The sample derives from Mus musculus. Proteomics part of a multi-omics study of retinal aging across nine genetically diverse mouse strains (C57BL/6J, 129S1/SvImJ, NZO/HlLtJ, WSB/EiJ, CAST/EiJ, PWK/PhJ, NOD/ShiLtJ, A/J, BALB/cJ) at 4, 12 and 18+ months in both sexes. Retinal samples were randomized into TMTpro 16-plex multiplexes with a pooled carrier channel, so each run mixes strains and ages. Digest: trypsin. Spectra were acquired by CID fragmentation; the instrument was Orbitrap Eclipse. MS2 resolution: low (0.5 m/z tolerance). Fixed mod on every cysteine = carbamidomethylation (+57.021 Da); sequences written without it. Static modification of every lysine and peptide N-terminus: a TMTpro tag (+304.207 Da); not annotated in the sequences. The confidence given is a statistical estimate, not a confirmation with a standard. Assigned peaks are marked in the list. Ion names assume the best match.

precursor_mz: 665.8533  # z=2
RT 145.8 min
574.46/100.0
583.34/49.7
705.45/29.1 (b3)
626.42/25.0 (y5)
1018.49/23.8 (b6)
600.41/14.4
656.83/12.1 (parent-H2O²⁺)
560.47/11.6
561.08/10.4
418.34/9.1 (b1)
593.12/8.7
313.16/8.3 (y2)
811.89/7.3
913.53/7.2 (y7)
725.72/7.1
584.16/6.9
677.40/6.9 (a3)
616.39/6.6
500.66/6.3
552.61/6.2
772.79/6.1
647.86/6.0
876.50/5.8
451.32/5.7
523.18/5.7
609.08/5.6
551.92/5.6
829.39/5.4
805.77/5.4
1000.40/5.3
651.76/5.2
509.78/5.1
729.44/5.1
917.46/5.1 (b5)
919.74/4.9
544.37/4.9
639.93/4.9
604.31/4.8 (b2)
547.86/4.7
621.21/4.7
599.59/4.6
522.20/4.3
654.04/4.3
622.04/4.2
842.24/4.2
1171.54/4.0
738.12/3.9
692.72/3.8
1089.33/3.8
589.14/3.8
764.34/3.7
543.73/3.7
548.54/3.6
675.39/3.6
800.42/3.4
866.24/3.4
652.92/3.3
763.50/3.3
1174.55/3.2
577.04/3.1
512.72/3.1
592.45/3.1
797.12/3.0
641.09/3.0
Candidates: {"IWTPDTFF": "98%"}
Molecular formula: C60[13C]7H92N10[15N]2O16
Theoretical neutral mass: 1329.6930 Da
Share of listed intensity explained: 24%